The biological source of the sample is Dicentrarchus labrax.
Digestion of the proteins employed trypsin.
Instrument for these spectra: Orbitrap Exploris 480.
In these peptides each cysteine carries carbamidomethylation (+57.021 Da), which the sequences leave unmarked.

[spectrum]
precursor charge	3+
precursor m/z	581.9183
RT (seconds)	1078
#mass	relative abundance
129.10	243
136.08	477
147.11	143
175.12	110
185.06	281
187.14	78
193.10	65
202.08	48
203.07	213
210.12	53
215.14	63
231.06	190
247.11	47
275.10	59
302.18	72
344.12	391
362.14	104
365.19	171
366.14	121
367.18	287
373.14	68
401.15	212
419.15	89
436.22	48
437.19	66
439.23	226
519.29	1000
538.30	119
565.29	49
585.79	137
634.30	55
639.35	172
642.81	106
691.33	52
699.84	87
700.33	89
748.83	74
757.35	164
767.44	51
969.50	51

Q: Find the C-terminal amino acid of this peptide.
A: Arginine (R).

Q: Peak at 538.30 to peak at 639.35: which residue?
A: A residue mass of 101.05, that of threonine (T), matches the observed gap of 101.05.

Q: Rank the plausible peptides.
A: DDDNNSNSDKTVTYR
Certainty: 99%
Close rivals: none in contention

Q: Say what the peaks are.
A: 136.08 is imm Y, 175.12 is y1, 203.07 is a2, 231.06 is b2, 439.23 is y3, 538.30 is y4, 585.79 is y10++, 634.30 is y11-NH3++, 639.35 is y5, 642.81 is y11++, 691.33 is y12-NH3++, 699.84 is y12++, 700.33 is y12++ isotope, 748.83 is y13-NH3++, 757.35 is y13++, 767.44 is y6, 969.50 is y8

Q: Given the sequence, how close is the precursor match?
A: With a calculated m/z of 581.9187, the error comes to -0.7 ppm.

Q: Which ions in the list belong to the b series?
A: b2.

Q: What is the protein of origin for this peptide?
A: Complement C4B (Chido/Rodgers blood group) (LOC127366977, A0A8C4ES51), residues 1418 to 1432.